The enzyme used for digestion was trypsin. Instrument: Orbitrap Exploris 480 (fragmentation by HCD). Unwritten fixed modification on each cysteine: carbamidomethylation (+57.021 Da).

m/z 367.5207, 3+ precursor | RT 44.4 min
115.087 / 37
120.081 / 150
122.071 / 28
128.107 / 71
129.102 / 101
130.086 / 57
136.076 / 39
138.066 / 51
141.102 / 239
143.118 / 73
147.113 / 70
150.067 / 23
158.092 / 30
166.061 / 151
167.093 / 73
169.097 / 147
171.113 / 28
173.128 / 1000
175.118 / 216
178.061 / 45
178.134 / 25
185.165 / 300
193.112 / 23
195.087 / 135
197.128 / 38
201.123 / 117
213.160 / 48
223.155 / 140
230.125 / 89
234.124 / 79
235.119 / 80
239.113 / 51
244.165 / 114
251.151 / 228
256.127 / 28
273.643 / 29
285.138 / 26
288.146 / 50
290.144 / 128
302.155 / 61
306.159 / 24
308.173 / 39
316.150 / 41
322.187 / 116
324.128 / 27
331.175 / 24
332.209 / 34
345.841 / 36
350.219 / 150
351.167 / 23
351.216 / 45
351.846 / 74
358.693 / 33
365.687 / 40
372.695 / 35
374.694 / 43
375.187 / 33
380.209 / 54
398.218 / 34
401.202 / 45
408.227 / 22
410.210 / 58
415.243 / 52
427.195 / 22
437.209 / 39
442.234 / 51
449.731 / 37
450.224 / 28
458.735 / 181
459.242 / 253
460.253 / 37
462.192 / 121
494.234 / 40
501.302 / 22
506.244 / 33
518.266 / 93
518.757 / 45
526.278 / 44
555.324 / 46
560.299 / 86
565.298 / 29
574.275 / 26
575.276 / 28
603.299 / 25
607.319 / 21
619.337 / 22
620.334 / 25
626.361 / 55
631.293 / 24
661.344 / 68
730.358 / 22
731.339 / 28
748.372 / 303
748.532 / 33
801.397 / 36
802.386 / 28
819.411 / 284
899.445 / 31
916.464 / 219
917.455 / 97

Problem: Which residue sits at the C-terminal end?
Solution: Arginine, i.e. R.

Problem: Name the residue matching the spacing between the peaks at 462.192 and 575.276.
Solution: It works out to 113.084, which fits leucine or isoleucine (L/I) (residue mass 113.084).

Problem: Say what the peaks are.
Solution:
* 120.081 = immonium F
* 158.092 = y1-NH3
* 175.118 = y1
* 223.155 = a2
* 251.151 = b2
* 288.146 = y5++
* 290.144 = y2
* 380.209 = b3-H2O
* 398.218 = b3
* 462.192 = y4
* 526.278 = b4
* 575.276 = y5

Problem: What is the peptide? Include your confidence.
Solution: HIFQIGDDR
Certainty: 99%

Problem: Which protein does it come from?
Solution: Pyrrolo-quinoline quinone repeat domain-containing protein (Rmet_5693, Q1LBC4), residues 67 to 75.

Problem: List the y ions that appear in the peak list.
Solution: y1, y2, y4 and y5.

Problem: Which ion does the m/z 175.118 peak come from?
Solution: That peak, m/z 175.118, is y1: the last residue (R), charge 1+.

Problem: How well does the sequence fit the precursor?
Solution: Against the calculated m/z of 367.5210, the error is -0.7 ppm.